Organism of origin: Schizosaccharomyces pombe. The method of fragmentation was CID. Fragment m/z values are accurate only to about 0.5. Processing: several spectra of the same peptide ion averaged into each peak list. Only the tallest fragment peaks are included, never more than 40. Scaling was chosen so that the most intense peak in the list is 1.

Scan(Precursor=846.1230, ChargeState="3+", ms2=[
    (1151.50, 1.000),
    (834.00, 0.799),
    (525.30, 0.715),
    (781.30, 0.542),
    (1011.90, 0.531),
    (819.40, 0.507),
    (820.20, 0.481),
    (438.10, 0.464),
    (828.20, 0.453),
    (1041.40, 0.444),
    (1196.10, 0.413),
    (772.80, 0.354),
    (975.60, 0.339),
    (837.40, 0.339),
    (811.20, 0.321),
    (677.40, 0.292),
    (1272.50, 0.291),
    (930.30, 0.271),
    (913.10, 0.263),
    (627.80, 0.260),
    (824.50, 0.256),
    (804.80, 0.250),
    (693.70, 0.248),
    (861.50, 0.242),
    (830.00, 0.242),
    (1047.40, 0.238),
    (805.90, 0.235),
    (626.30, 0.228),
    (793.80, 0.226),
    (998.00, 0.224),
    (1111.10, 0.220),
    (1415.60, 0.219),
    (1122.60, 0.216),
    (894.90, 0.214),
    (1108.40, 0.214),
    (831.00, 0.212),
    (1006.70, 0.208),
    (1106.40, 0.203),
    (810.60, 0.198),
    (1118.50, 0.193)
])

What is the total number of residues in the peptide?
A total of 23 residues.

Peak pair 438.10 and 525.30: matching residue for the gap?
The peaks are 87.20 apart, matching serine (S) with residue mass 87.03.

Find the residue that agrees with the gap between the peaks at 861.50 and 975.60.
The residue mass of asparagine (N) is 114.04, which matches the gap of 114.10.

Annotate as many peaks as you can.
438.10 -> y3 +YQK, 525.30 -> y4 +S, 626.30 -> y5 +T, 1151.50 -> y10, 781.30 -> y14++, 894.90 -> y16++ +IN, 1011.90 -> y18++ +YA, 1047.40 -> y19++ +A, 677.40 -> b6, 861.50 -> b8 +AI, 975.60 -> b9 +N, 1272.50 -> b12 +PSI, 693.70 -> b13++ +L, 1006.70 -> b19++, 1196.10 -> b22++ +SYQ, 627.80 -> b12-H2O++, 834.00 -> b16-H2O++, 1041.40 -> b20-H2O++, 1122.60 -> b21-H2O++

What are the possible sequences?
EEALAYAINPSILPTTLLTSYQK (confidence 99%)

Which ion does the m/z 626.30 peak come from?
Identity of m/z 626.30: y5 - the last 5 residues (TSYQK), charge 1+.

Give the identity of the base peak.
m/z 1151.50, ion y10, the last 10 residues (PTTLLTSYQK), charge 1+.

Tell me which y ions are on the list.
y3, y4, y5, y10, y14, y16, y18 and y19.

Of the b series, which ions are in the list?
b6, b8, b9, b12, b13, b19 and b22.